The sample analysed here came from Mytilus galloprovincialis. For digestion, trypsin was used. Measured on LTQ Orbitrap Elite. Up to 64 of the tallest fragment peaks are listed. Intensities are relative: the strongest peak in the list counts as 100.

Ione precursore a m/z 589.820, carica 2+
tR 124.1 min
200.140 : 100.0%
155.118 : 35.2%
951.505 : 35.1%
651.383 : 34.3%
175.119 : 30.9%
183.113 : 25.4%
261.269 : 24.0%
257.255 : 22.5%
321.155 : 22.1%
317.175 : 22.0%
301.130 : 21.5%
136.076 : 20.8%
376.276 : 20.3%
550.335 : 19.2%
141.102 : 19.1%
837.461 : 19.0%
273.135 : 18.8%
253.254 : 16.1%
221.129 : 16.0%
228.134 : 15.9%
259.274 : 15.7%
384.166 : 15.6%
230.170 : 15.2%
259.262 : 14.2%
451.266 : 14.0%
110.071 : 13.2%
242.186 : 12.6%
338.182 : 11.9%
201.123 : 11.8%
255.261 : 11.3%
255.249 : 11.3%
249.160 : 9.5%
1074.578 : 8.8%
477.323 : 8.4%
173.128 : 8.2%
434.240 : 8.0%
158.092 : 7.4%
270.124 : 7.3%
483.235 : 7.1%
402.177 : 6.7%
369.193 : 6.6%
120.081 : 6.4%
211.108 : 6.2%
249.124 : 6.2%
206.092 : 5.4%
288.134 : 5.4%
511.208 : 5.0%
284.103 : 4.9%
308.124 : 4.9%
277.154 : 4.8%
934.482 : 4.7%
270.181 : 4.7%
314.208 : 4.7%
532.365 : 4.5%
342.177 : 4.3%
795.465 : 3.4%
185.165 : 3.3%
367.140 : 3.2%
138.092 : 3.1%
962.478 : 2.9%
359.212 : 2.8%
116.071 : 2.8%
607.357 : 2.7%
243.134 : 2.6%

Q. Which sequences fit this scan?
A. NINWTVLYR [99%]

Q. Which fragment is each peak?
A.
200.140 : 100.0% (a2)
155.118 : 35.2% (?)
951.505 : 35.1% (y7)
651.383 : 34.3% (y5)
175.119 : 30.9% (y1)
183.113 : 25.4% (TV-18 internal)
261.269 : 24.0% (?)
257.255 : 22.5% (?)
321.155 : 22.1% (y2-17)
317.175 : 22.0% (?)
301.130 : 21.5% (NW internal)
136.076 : 20.8% (immonium Y)
376.276 : 20.3% (?)
550.335 : 19.2% (y4)
141.102 : 19.1% (?)
837.461 : 19.0% (y6)
273.135 : 18.8% (NW-28 internal)
253.254 : 16.1% (?)
221.129 : 16.0% (?)
228.134 : 15.9% (b2)
259.274 : 15.7% (?)
384.166 : 15.6% (NWT-18 internal)
230.170 : 15.2% (?)
259.262 : 14.2% (?)
451.266 : 14.0% (y3)
110.071 : 13.2% (?)
242.186 : 12.6% (?)
338.182 : 11.9% (y2)
201.123 : 11.8% (TV internal)
255.261 : 11.3% (?)
255.249 : 11.3% (?)
249.160 : 9.5% (LY-28 internal)
1074.578 : 8.8% (?)
477.323 : 8.4% (?)
173.128 : 8.2% (TV-28 internal)
434.240 : 8.0% (y3-17)
158.092 : 7.4% (y1-17)
270.124 : 7.3% (WT-18 internal)
483.235 : 7.1% (?)
402.177 : 6.7% (NWT internal)
369.193 : 6.6% (?)
120.081 : 6.4% (?)
211.108 : 6.2% (b2-17)
249.124 : 6.2% (?)
206.092 : 5.4% (?)
288.134 : 5.4% (WT internal)
511.208 : 5.0% (?)
284.103 : 4.9% (?)
308.124 : 4.9% (?)
277.154 : 4.8% (LY internal)
934.482 : 4.7% (y7-17)
270.181 : 4.7% (?)
314.208 : 4.7% (TVL internal)
532.365 : 4.5% (?)
342.177 : 4.3% (b3)
795.465 : 3.4% (?)
185.165 : 3.3% (?)
367.140 : 3.2% (?)
138.092 : 3.1% (?)
962.478 : 2.9% (?)
359.212 : 2.8% (?)
116.071 : 2.8% (?)
607.357 : 2.7% (?)
243.134 : 2.6% (?)